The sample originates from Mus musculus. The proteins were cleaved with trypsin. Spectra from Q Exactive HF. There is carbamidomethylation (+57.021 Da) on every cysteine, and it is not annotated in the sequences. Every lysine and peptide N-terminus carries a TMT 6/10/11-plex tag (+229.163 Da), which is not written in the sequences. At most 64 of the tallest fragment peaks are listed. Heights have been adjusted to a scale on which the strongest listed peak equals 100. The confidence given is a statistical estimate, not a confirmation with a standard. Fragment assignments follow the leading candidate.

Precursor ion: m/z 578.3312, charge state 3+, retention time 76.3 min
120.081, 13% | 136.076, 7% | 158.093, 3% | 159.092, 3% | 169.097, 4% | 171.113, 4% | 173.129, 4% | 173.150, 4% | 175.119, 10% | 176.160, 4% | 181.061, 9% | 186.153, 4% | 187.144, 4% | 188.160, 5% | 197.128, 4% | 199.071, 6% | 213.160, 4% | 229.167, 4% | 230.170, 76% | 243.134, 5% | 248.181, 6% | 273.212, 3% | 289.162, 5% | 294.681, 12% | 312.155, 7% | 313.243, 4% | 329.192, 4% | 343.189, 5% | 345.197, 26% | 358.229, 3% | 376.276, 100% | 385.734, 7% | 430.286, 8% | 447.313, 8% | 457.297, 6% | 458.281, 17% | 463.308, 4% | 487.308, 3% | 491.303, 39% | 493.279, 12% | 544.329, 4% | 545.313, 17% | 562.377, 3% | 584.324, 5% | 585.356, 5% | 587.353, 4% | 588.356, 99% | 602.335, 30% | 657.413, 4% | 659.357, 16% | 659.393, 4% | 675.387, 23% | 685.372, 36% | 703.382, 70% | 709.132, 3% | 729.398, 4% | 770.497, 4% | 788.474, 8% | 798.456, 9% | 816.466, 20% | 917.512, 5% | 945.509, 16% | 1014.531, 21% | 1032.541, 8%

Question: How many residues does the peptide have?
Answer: Peptide length = 12 residues.

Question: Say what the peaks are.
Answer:
230.17	tag ion
243.13	internal-LE
294.68	y3^2+
345.20	b1
376.28	y1
385.73	y5-H2O^2+
430.29	a2
458.28	b2
491.30	y2
545.31	b3
584.32	b4-H2O
588.36	y3
602.34	b4
675.39	a5
685.37	b5-H2O
703.38	b5
788.47	y5
798.46	b6-H2O
816.47	b6
917.51	y6
945.51	b7
1014.53	b8-H2O
1032.54	b8

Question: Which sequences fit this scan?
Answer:
  DLSGTLESIPDK [99%]

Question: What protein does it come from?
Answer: Apolipoprotein C-I (Apoc1, P34928), residues 29 to 40.

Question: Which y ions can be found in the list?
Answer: y1, y2, y3, y5 and y6.

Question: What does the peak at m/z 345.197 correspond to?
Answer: At m/z 345.197: b1, corresponding to the first residue (D), charge 1+.